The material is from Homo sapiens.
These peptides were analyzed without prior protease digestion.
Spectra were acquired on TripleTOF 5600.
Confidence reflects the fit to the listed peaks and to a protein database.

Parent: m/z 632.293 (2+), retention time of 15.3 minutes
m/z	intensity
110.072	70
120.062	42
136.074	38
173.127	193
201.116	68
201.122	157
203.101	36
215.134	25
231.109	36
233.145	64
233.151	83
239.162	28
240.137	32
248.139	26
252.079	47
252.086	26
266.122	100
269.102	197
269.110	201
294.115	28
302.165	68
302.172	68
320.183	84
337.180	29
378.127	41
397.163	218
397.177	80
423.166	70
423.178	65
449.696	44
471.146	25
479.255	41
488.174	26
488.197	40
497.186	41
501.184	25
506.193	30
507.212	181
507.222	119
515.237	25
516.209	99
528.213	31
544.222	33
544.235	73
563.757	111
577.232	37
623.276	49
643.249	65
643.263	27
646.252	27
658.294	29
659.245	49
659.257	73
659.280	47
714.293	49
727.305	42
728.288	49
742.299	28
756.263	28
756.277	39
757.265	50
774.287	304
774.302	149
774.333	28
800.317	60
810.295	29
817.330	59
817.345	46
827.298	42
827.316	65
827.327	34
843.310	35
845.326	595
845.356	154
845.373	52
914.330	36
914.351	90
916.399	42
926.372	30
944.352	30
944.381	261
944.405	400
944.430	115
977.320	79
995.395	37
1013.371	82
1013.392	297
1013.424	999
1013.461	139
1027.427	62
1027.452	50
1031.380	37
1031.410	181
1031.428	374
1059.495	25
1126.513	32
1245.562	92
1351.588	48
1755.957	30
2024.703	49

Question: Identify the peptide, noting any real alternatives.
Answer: MHQFDDAVSIT 99%

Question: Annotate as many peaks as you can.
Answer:
110.072  immonium H
120.062  y1
173.127  int(SI-CO)
201.122  int(SI)
215.134  y2-H2O
233.151  y2
266.122  int(HQ)
269.110  b2
302.172  y3-H2O
320.183  y3
378.127  int(FDD)
397.163  b3
423.166  b7^2
506.193  int(QFDD)
507.212  b9-H2O^2
516.209  b9^2
528.213  int(HQFD)
544.235  b4
563.757  b10-H2O^2
623.276  prec-H2O^2
659.257  b5
756.277  b6-H2O
757.265  b6-NH3
774.287  b6
817.330  a7
827.316  b7-H2O
845.326  b7
916.399  a8
926.372  b8-H2O
944.405  b8
1013.424  b9-H2O
1031.428  b9
1126.513  b10-H2O

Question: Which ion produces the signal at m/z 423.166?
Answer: The ion observed at m/z 423.166 is b7^2. It represents the first 7 residues (MHQFDDA), charge 2+.

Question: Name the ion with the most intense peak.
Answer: m/z 1013.424 is b9-H2O: the first 9 residues (MHQFDDAVS), charge 1+ after loss of water.